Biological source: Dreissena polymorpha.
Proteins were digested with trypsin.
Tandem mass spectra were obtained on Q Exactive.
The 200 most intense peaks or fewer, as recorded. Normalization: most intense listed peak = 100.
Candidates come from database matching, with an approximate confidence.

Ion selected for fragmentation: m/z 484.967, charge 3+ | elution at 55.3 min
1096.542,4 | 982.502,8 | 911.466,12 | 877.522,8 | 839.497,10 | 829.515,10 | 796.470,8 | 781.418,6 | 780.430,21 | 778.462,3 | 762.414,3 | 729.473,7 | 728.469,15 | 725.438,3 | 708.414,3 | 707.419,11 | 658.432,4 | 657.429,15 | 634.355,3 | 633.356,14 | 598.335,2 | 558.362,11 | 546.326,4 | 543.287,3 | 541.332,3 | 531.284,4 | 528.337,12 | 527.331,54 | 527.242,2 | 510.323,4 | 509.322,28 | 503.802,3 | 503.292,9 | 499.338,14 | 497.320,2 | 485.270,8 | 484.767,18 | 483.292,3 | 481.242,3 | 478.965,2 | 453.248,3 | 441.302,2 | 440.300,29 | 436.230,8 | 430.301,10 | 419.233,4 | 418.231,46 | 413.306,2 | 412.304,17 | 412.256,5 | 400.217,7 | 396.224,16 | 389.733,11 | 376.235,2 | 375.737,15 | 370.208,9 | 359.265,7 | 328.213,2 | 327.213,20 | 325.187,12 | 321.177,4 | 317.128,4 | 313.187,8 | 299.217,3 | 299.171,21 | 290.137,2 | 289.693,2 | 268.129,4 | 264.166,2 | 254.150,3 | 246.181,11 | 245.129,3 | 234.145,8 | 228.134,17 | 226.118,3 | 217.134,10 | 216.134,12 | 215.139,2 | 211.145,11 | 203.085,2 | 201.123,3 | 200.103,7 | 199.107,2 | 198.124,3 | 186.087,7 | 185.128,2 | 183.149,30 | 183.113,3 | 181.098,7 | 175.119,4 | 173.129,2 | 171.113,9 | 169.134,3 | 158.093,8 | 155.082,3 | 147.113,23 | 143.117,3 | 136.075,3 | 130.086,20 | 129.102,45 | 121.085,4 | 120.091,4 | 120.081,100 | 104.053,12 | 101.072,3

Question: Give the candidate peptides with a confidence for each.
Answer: RVAISPTAVQALVK
P(correct): 99%

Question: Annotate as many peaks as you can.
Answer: 147.113 is y1; 246.181 is y2; 359.265 is y3; 430.301 is y4; 558.362 is y5; 657.429 is y6; 728.469 is y7; 829.515 is y8; 376.235 is y11 3+; 327.213 is b3; 440.300 is b4; 527.331 is b5; 264.166 is b5 2+; 725.438 is b7; 796.470 is b8; 129.102 is y1-H2O; 130.086 is y1-NH3; 541.332 is y5-NH3; 120.081 is b2-NH3 2+; 509.322 is b5-H2O; 707.419 is b7-H2O; 778.462 is b8-H2O; 389.733 is b8-H2O 2+; 877.522 is b9-H2O; 503.292 is b10-H2O 2+; 299.217 is a3; 412.304 is a4; 499.338 is a5; 478.965 is precursor-H2O 3+; 143.117 is int VA-CO; 171.113 is int VA; 173.129 is int IS-CO; 181.098 is int PT-H2O; 183.113 is int IS-H2O; 185.128 is int AI; 199.107 is int PT; 200.103 is int QA; 201.123 is int IS; 228.134 is int VQ; 299.171 is int AVQ; 313.187 is int QAL; 370.208 is int AVQA; 400.217 is int TAVQ; 412.256 is int VQAL; 101.072 is imm(Q); 413.306 is a4 isotope; 441.302 is b4 isotope; 510.323 is b5-H2O isotope; 528.337 is b5 isotope; 658.432 is y6 isotope; 729.473 is y7 isotope
Looks chimeric with: FPLNAMFSKPSSK [z=3] - 234.145 is y2; 245.129 is b2; 321.177 is y3; 418.231 is y4; 546.326 is y5; 633.356 is y6; 780.430 is y7; 911.466 is y8; 982.502 is y9; 1096.542 is y10